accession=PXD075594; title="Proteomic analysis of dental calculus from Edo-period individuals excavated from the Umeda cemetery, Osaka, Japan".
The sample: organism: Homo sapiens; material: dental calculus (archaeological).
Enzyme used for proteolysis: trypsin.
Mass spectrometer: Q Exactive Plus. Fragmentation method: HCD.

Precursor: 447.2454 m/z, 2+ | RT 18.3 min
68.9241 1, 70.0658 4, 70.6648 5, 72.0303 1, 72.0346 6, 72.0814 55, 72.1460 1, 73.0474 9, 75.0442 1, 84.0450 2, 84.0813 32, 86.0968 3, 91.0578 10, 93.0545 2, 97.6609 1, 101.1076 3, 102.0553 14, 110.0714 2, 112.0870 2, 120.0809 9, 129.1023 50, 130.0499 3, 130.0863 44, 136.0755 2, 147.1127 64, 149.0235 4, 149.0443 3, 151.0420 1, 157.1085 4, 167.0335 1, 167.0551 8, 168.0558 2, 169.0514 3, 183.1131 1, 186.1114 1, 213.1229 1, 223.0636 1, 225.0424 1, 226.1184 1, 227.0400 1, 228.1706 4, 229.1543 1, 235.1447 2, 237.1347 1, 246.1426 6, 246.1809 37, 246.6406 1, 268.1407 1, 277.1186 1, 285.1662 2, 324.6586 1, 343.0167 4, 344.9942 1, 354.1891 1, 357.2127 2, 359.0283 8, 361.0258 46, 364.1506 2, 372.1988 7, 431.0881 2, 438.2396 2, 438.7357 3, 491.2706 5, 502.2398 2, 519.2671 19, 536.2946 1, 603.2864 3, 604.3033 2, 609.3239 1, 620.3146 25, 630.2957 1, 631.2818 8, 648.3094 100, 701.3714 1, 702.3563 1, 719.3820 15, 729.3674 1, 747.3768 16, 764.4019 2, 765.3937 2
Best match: RQSFEVK
Confidence in the match: very high, 99%
Modified residues: none | Formula: C39H64N12O12 | Calculated mass: 892.4767 Da | Error: -0.5 ppm | Cleavages seen: 5 of 6 | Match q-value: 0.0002 | Precursor neutral mass: 892.476 Da
Fragment assignments: 648.3094 (b5), 147.1127 (y1), 72.0814 (Imm-V), 129.1023 (y1-H2O), 130.0863 (y1-NH3), 246.1809 (y2), 84.0813 (Imm-K-NH3), 620.3146 (a5), 519.2671 (b4), 747.3768 (b6), 719.3820 (a6), 102.0553 (Imm-E), 120.0809 (Imm-F), 631.2818 (b5-NH3), 372.1988 (b3), 491.2706 (a4), 228.1706 (y2-H2O), 101.1076 (Imm-K), 438.7357 (precursor-NH3++), 285.1662 (b2), 84.0450 (Imm-E-H2O), 357.2127 (y3-H2O), 502.2398 (b4-NH3), 438.2396 (precursor-H2O++), 112.0870 (Imm-R-NH3), 364.1506 (SFE internal), 354.1891 (b3-H2O), 268.1407 (b2-NH3), 229.1543 (y2-NH3), 324.6586 (b5++), 630.2957 (b5-H2O), 609.3239 (y5), 277.1186 (FE internal), 729.3674 (b6-H2O)